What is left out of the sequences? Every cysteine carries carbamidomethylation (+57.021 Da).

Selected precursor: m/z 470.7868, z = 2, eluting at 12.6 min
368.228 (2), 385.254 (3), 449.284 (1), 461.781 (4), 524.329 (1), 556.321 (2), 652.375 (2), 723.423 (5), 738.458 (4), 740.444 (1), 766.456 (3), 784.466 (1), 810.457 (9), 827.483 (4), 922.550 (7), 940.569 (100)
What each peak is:
y3-NH3: 368.228
y3: 385.254
precursor-H2O++: 461.781
y4-NH3: 524.329
b5: 556.321
y6-NH3: 723.423
a7: 738.458
y6: 740.444
b7: 766.456
y7-NH3: 810.457
y7: 827.483
precursor: 940.569
ID: ISAQRPLR
Probability: 0.99
Lower-ranked matches: none in contention
Modified residues: none
Calculated mass: 939.5614 Da
Mass error: -2.5 ppm
Matched intensity: 92%
Bond coverage: 4 of 7
Protein match: DNA ligase (ligA, B8H5Y7)
Residues: 226-233
Species: Caulobacter vibrioides
Neutral mass: 939.559 Da
Order not fixed by the main ion series: A3-R5, P6-L7

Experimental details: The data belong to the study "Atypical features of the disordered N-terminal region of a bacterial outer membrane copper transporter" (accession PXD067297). The biological material was derived from Caulobacter vibrioides NA1000. The sample was digested using trypsin. Measured on timsTOF Pro.